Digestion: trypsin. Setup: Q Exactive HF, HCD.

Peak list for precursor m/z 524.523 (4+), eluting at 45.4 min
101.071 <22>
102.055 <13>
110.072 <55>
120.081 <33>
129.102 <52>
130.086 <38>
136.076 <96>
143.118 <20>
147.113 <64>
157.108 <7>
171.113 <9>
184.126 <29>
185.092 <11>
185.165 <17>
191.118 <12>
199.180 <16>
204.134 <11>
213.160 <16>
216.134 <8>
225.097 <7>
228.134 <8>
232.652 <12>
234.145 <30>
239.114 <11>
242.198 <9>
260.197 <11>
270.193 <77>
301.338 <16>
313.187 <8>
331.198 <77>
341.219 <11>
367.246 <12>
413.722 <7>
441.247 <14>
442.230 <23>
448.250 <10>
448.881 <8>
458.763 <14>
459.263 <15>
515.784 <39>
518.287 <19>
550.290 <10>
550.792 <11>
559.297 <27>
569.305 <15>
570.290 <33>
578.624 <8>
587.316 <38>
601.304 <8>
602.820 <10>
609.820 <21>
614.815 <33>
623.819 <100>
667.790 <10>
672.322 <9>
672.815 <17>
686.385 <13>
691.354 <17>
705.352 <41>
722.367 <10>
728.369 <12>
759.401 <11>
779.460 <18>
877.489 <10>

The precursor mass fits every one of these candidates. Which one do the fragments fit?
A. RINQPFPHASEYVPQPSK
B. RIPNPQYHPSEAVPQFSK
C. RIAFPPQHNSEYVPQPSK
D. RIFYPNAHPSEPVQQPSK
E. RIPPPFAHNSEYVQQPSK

Answer: E, RIPPPFAHNSEYVQQPSK. b and y ions matched: 5 for A, 5 for B, 5 for C, 8 for D and 16 for E.

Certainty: 99%
Fragment assignments: b(11)++ at 623.819; Imm-Y at 136.076; y(3) at 331.198; b(2) at 270.193; y(1) at 147.113; Imm-H at 110.072; y(1)-H2O at 129.102; b(12)++ at 705.352; b(9)++ at 515.784; y(1)-NH3 at 130.086; y(5) at 587.316; b(11)-H2O++ at 614.815; y(5)-NH3 at 570.290; Imm-F at 120.081; y(2) at 234.145; b(3)++ at 184.126; b(10)++ at 559.297; y(4)-NH3 at 442.230; Imm-Q at 101.071; b(7) at 779.460; y(4) at 459.263; y(5)-H2O at 569.305; b(8)++ at 458.763; y(4)-H2O at 441.247; y(6) at 686.385; Imm-E at 102.055; b(4)++ at 232.652; b(3) at 367.246; internal-PS at 185.092; b(10)-NH3++ at 550.792; b(10)-H2O++ at 550.290; a(2) at 242.198; y(2)-H2O at 216.134; internal-VQ at 228.134; y(3)-H2O at 313.187